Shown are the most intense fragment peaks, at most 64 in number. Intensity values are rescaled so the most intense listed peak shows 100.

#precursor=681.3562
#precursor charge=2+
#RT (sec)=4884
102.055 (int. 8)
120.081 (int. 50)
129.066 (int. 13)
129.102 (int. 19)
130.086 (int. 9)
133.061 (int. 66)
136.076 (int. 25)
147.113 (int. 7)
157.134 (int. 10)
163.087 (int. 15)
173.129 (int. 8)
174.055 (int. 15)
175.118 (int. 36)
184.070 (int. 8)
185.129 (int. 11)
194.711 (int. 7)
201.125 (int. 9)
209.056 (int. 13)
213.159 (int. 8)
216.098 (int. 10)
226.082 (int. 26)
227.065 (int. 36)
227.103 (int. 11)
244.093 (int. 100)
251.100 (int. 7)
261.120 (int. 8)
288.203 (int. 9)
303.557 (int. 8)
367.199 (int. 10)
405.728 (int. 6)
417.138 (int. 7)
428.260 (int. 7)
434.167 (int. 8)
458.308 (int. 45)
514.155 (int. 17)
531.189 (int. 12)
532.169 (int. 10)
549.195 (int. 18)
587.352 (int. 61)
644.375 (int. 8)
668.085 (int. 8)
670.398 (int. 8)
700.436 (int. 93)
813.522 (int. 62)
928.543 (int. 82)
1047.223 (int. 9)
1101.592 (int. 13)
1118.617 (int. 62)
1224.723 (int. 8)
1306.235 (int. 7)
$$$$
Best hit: DQW[+3.9949]DIIEGLIR
Est. probability: 90%
Alternatives: none found
Modifications: oxidation to kynurenine on W3
Calculated mass: 1360.6987 Da
Precursor error: -0.6 ppm
Explained intensity: 63%
Backbone bonds with an ion: 8 of 10
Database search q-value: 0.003
Taxon: Bos taurus
Neutral mass: 1360.698 Da
Ions assigned: Imm-E (102.055), y_1 (175.118), a_2 (216.098), b_2-H2O (226.082), b_2-NH3 (227.065), b_2 (244.093), y_2 (288.203), b_3-NH3 (417.138), b_3 (434.167), y_4 (458.308), b_4-H2O (531.189), b_4-NH3 (532.169), b_4 (549.195), y_5 (587.352), y_6 (700.436), y_7 (813.522), y_8 (928.543), y_9-NH3 (1101.592), y_9 (1118.617)

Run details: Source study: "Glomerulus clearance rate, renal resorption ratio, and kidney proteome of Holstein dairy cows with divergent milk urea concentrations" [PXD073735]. Species of origin: Bos taurus. Sample details: strain: German Holstein; material: kidney cortex and medulla; medium: total mixed ration, 15% crude protein. Proteins were digested with trypsin. Instrument | Q Exactive HF.